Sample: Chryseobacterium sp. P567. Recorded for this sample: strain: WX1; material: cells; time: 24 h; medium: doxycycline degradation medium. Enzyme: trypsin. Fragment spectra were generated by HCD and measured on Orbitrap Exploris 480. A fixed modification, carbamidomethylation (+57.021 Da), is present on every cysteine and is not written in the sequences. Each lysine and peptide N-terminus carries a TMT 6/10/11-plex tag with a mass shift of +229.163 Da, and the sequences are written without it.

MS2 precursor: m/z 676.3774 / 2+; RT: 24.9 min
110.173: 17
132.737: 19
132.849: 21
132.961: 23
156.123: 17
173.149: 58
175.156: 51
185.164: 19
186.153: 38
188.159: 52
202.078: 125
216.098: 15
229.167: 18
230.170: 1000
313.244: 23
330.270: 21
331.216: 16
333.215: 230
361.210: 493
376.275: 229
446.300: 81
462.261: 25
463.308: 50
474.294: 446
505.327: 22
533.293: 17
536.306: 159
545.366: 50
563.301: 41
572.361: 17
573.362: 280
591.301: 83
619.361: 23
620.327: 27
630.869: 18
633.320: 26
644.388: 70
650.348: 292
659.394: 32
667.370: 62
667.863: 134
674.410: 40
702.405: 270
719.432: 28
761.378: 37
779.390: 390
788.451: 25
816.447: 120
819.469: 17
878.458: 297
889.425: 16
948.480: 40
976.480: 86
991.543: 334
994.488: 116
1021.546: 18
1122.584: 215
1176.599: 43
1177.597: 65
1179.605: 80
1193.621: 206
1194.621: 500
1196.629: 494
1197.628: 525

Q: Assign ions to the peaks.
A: 376.275 -> y1 +K | 536.306 -> y2 +C | 650.348 -> y3 +N | 779.390 -> y4 +E | 878.458 -> y5 +V | 991.543 -> y6 +L | 361.210 -> b1 +M | 474.294 -> b2 +L | 573.362 -> b3 +V | 702.405 -> b4 +E | 816.447 -> b5 +N | 976.480 -> b6 +C | 633.320 -> y3-NH3 | 761.378 -> y4-H2O | 333.215 -> a1 | 446.300 -> a2 | 545.366 -> a3 | 674.410 -> a4 | 788.451 -> a5 | 948.480 -> a6 | 667.370 -> precursor-H2O++ | 667.863 -> precursor-NH3++ | 230.170 -> tag ion

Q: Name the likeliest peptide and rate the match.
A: MLVENCK
Probability correct: 99%